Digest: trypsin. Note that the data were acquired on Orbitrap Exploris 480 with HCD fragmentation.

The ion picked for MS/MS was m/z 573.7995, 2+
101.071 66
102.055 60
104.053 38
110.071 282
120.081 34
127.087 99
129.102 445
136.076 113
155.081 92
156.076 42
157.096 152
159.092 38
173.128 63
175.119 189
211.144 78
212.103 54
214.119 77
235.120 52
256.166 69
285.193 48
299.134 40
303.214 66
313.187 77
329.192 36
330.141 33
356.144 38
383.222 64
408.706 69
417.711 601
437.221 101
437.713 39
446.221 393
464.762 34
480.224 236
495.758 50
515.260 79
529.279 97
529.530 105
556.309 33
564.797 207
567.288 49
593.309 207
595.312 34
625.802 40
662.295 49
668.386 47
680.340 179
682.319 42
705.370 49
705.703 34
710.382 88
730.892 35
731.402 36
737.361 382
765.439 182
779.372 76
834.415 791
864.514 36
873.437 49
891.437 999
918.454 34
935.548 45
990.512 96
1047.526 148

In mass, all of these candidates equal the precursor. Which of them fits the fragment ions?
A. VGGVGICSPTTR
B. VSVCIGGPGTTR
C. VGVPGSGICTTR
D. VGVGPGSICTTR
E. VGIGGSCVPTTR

The answer is D. b and y ions matched to peaks: 9 for A, 2 for B, 11 for C, 15 for D and 5 for E.

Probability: 99%
Peak identities:
- int(GP-CO), 127.09
- a2, 129.10
- int(GP), 155.08
- b2, 157.10
- y1, 175.12
- int(GPG), 212.10
- int(GVG), 214.12
- b3, 256.17
- a4, 285.19
- int(GPGS), 299.13
- b4, 313.19
- y8-H2O 2+, 408.71
- y8 2+, 417.71
- y9-H2O 2+, 437.22
- y9-NH3 2+, 437.71
- y9 2+, 446.22
- y4, 480.22
- y10 2+, 495.76
- y11-H2O 2+, 515.26
- p-H2O 2+, 564.80
- y5, 593.31
- y6, 680.34
- y7, 737.36
- y8, 834.42
- y9, 891.44
- y10, 990.51
- y11, 1047.53